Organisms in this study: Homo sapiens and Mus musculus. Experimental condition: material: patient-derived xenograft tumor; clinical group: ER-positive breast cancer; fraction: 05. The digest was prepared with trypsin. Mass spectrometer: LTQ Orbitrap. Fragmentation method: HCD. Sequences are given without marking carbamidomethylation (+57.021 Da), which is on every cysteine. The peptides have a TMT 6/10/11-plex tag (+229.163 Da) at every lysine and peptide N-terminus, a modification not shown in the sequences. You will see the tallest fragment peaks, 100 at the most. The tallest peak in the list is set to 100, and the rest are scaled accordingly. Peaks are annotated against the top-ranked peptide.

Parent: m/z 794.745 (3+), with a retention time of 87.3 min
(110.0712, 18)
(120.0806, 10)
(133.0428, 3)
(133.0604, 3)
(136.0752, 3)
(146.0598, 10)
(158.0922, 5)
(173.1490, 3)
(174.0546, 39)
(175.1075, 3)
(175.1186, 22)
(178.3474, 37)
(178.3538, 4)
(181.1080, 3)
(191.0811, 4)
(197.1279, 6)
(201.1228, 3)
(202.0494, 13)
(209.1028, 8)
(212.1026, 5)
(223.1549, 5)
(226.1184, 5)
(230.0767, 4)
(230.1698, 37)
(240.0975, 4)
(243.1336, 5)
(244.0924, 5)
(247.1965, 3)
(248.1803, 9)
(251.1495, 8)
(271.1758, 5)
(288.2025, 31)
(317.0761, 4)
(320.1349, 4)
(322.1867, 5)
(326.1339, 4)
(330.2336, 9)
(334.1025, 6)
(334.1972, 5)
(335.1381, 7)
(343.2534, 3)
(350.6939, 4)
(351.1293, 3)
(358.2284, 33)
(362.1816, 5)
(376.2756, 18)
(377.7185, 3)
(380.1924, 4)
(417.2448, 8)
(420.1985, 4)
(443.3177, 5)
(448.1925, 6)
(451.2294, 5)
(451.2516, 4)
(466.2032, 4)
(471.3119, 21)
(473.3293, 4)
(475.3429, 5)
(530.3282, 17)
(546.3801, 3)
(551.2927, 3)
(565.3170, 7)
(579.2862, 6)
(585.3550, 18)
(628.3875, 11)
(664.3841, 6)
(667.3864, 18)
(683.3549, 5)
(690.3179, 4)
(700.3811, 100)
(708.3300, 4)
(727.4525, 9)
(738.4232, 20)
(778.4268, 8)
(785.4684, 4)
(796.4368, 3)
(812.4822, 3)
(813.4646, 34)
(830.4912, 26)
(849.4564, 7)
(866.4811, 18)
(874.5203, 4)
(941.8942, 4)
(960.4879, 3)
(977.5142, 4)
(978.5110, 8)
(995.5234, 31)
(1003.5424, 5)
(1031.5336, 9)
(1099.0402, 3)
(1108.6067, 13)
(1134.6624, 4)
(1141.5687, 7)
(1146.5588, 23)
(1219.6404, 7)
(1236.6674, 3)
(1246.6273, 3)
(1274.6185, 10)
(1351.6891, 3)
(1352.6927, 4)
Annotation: 175.1186 = y1 +R; 288.2025 = y2 +L; 417.2448 = y3 +E; 530.3282 = y4 +L; 667.3864 = y5 +H; 334.1972 = y5^2; 738.4232 = y6 +A; 866.4811 = y7 +Q; 995.5234 = y8 +E; 1108.6067 = y9 +I; 1236.6674 = y10 +Q; 1351.6891 = y11 +D; 358.2284 = b1 +Q; 471.3119 = b2 +L; 585.3550 = b3 +N; 700.3811 = b4 +D; 813.4646 = b5 +L; 1031.5336 = b6 +W(diox); 1146.5588 = b7 +D; 1274.6185 = b8 +Q; 158.0922 = y1-NH3; 271.1758 = y2-NH3; 849.4564 = y7-NH3; 977.5142 = y8-H2O; 1219.6404 = y10-NH3; 683.3549 = b4-NH3; 796.4368 = b5-NH3; 330.2336 = a1; 443.3177 = a2; 785.4684 = a5; 1003.5424 = a6; 1246.6273 = a8; 181.1080 = internal-AH-CO; 209.1028 = internal-AH; 223.1549 = internal-HL-CO; 230.0767 = internal-ND; 243.1336 = internal-IE; 244.0924 = internal-DQ; 251.1495 = internal-HL; 322.1867 = internal-AHL; 334.1025 = internal-W(diox)D; 362.1816 = internal-HLE-H2O; 380.1924 = internal-HLE; 451.2294 = internal-AHLE; 466.2032 = internal-EQAH; 110.0712 = imm H; 230.1698 = intact tag; 1352.6927 = y11+i
Peptide matches:
#1 QLNDLW(diox)DQIEQAHLELR 0.90
PTMs: dioxidation on W6; Molecular formula: C101[13C]4H165N28[15N]O34; Monoisotopic mass: 2381.2178 Da; Explained intensity: 63%; Bond coverage: 16 of 16; Precursor neutral mass: 2381.213 Da